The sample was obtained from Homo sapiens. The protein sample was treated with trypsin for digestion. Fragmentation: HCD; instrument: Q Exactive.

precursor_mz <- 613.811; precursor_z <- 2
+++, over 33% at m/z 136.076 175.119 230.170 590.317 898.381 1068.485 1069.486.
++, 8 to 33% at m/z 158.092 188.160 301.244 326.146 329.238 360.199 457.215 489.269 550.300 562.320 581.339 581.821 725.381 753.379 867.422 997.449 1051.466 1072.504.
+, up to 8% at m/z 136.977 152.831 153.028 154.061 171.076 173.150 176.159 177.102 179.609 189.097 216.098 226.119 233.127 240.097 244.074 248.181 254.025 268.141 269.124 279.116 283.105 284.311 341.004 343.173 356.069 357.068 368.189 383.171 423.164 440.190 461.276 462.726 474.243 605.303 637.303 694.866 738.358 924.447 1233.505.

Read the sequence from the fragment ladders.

With a charge of 2+, the precursor at m/z 613.811 amounts to 1225.607 Da as a neutral molecule.

The y series goes from the C-terminus, and its starting value is water plus a proton (19.018):
y1 175.119: +156.101 = R
y3 360.199: +185.080 = a gap consistent with A + N, or G + Q
y4 474.243: +114.044 = N
y5 637.303: +163.060 = Y
y6 738.358: +101.055 = T
y7 898.381: +160.023 = C(+57.02)
Gap from the last y ion to MH+: 328.23 = V with the terminal +229.16

The b ladder begins at 1.007 (a proton) and is read from the N-terminus:
b1 329.238: +328.231 = V with the terminal +229.16
b2 489.269: +160.031 = C(+57.02)
b3 590.317: +101.048 = T
b4 753.379: +163.062 = Y
b5 867.422: +114.043 = N
b6 924.447: +57.025 = G
Spacing between the final b ion and MH+ minus water: 284.16 = a gap consistent with Q + R

Given the precursor mass, the b ion at 924.447 and the y ion at 175.119 break bonds that are 128.06 apart: Q

With a calculated mass of 1225.608 Da, [TMT6plex]-VC[Carbamidomethyl]TYNGQR is the matched peptide.

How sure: secure, 99%
Explained peaks:
m/z 175.119: y1
m/z 360.199: y3
m/z 474.243: y4
m/z 637.303: y5
m/z 738.358: y6
m/z 898.381: y7
m/z 329.238: b1
m/z 489.269: b2
m/z 590.317: b3
m/z 753.379: b4
m/z 867.422: b5
m/z 924.447: b6
m/z 158.092: y1-NH3
m/z 343.173: y3-NH3
m/z 457.215: y4-NH3
m/z 301.244: a1
m/z 461.276: a2
m/z 562.320: a3
m/z 725.381: a4
m/z 605.303: precursor-NH3^2+
m/z 136.076: immonium Y
m/z 230.170: whole tag